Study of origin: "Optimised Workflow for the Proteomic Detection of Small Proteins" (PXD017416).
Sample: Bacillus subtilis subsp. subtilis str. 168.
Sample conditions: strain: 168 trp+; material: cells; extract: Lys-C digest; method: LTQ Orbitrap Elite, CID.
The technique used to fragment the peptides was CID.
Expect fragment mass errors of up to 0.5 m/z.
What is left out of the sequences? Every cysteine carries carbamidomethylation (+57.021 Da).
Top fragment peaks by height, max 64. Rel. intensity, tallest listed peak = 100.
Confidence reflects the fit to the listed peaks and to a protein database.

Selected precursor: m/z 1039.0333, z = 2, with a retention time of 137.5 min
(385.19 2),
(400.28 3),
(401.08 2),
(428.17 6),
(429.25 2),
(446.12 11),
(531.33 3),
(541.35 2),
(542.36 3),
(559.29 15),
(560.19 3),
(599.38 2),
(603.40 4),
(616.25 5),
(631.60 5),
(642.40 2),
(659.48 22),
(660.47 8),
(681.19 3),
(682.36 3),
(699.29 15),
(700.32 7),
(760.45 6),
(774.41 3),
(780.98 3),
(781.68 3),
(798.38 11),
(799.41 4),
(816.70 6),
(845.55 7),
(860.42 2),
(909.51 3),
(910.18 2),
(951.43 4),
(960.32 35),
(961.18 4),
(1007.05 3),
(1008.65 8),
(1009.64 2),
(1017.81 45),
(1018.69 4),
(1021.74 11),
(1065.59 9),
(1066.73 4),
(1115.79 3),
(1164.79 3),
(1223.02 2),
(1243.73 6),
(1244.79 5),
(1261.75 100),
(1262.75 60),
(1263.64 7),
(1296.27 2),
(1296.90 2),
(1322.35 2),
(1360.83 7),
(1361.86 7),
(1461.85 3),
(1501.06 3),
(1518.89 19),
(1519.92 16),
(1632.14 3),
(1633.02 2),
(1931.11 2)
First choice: (+43.01)-DTWIGTVPVGYADGWLRK (0.80)
Measured neutral mass: 2076.052 Da
Fragment ions: 428.17 is b3-H2O+, 446.12 is b3+, 531.33 is a4+, 541.35 is b4-H2O+, 559.29 is b4+, 560.19 is b4+ 13C, 616.25 is b5+, 631.60 is y11++, 642.40 is y5-NH3+, 659.48 is y5+, 660.47 is y5+ 13C, 681.19 is y12++, 699.29 is b6-H2O+, 700.32 is b6-H2O+ 13C, 774.41 is y6+, 798.38 is b7-H2O+, 816.70 is y15++, 845.55 is y7+, 909.51 is y16++, 960.32 is y17++, 1008.65 is y8+, 1009.64 is y8+ 13C, 1065.59 is y9+, 1066.73 is y9+ 13C, 1164.79 is y10+, 1243.73 is y11-H2O+, 1261.75 is y11+, 1262.75 is y11+ 13C, 1360.83 is y12+, 1361.86 is y12+ 13C, 1461.85 is y13+, 1518.89 is y14+, 1519.92 is y14+ 13C, 1931.11 is b17+